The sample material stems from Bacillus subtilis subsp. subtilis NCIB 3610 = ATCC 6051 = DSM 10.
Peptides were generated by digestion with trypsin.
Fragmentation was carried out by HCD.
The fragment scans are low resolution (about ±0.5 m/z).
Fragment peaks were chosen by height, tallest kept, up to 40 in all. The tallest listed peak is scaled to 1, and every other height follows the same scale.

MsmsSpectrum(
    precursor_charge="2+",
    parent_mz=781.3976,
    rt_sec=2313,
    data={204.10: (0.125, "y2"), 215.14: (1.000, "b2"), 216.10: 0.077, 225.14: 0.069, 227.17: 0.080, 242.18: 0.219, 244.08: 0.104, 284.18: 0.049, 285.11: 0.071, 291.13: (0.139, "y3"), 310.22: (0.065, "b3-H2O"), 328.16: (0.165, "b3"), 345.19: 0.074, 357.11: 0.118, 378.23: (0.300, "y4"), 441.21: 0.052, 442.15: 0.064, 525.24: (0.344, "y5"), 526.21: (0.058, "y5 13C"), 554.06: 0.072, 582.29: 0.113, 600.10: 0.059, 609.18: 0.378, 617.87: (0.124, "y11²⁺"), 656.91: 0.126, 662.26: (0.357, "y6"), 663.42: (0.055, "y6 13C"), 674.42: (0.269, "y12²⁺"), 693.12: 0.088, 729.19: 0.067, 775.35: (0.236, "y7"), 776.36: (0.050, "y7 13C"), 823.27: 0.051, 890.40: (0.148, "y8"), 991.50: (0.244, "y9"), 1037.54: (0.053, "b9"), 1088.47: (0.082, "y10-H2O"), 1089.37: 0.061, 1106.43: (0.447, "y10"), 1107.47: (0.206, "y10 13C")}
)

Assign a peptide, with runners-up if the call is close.
TLLQDTDLHFSSGK, 99%

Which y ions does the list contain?
y2, y3, y4, y5, y6, y7, y8, y9, y10, y11 and y12.

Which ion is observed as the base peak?
m/z 215.14 is assigned as b2, that is, the first 2 residues (TL), charge 1+.

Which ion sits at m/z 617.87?
Ion y11²⁺ is the peak at m/z 617.87: the last 11 residues (QDTDLHFSSGK), charge 2+.